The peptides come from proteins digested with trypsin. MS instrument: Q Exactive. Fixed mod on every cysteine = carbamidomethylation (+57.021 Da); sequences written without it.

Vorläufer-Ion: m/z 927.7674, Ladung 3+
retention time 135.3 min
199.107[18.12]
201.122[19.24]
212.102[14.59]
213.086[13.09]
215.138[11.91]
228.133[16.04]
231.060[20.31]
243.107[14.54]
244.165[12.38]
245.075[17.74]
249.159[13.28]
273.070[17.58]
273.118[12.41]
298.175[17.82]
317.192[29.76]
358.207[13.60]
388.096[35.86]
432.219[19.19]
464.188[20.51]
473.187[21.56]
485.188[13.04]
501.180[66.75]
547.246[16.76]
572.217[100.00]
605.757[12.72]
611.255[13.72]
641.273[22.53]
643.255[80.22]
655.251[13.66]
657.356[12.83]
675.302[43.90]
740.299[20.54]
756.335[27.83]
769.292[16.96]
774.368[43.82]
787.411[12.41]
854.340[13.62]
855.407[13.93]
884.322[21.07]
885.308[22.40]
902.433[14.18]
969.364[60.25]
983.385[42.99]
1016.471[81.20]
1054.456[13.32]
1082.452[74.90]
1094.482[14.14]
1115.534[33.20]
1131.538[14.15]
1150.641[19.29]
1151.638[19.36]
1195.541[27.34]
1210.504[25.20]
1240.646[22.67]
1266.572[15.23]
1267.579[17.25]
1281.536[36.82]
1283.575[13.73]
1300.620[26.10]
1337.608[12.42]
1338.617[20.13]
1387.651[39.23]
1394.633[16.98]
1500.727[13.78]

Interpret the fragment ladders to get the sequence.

Precursor m/z 927.7674 at 3+ works out to 2780.280 Da neutral mass.

From a start of water plus a proton (19.018), the y ions read from the C-terminal end:
y(n) 317.192: +298.174 = residues left unassigned
y(n) 432.219: +115.027 = D
y(n) 547.246: +115.027 = D
y(n) 675.302: +128.056 = Q
y(n) 774.368: +99.066 = V
y(n) 902.433: +128.065 = Q
y(n) 1016.471: +114.038 = N
y(n) 1115.534: +99.063 = V
y(n) 1300.620: +185.086 = a gap that could be A + N, or G + Q
y(n) 1387.651: +87.031 = S
y(n) 1500.727: +113.076 = L/I
Subtract the last y ion from the whole peptide (MH+): 1280.56 = residues left unassigned

From a start of one proton (1.007), the b ions read from the N-terminal end:
b(n) 464.188: +463.181 = residues left unassigned
b(n) 611.255: +147.067 = F
b(n) 740.299: +129.044 = E
b(n) 854.340: +114.041 = N
b(n) 969.364: +115.024 = D
b(n) 1082.452: +113.088 = L/I
b(n) 1210.504: +128.052 = Q
b(n) 1281.536: +71.032 = A
b(n) 1394.633: +113.097 = L/I

Sequence with mass gaps: <gap 463.181>FENDLQALS<gap 185.086>VNQVQDD<gap 298.174>. Mass does not tell L from I, so L stands for either.

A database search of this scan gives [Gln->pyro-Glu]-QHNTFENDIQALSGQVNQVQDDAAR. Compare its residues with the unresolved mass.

463.181 Da is [Gln->pyro-Glu]-QHNT, whose residues add up to 463.182.
185.086 Da is GQ, whose residues add up to 185.080.
298.174 Da is AAR, whose residues add up to 298.175.
Whole peptide: calculated 2780.275 Da, measured 2780.280.

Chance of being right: 0.99
Ions assigned:
* 1016.471 = y9
* 1082.452 = b9
* 969.364 = b8
* 675.302 = y6
* 774.368 = y7
* 1387.651 = y13
* 1281.536 = b11
* 1115.534 = y10
* 317.192 = y3
* 1300.620 = y12
* 1210.504 = b10
* 641.273 = b11 2+
* 740.299 = b6
* 464.188 = b4
* 231.060 = internal DD
* 201.122 = internal LS
* 432.219 = y4
* 1394.633 = b12
* 547.246 = y5
* 228.133 = internal QV
* 243.107 = internal NQ
* 902.433 = y8
* 1500.727 = y14
* 1283.575 = y12-NH3
* 611.255 = b5
* 854.340 = b7
* 1054.456 = a9
* 485.188 = b8 2+
* 605.757 = b10 2+
* 273.118 = internal SGQ